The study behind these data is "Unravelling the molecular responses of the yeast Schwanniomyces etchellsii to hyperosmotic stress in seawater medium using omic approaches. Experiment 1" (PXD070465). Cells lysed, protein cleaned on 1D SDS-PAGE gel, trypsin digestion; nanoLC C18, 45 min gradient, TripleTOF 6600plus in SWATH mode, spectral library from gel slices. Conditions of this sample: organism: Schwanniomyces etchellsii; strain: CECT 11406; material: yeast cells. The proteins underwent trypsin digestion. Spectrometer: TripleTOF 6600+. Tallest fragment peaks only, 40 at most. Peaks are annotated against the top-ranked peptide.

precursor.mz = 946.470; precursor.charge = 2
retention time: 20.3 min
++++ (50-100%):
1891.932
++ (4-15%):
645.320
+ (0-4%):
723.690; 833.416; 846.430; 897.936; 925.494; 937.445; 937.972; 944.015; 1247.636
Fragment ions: 645.32 is y5; 833.42 is b7; 1247.64 is b11; 937.97 is precursor-NH3++; 1891.93 is precursor
Candidates, best first:
1. AIEELNYSLVDGRPC(+57.02)R (0.60)
2. none of these (0.40)
Precursor neutral mass: 1890.925 Da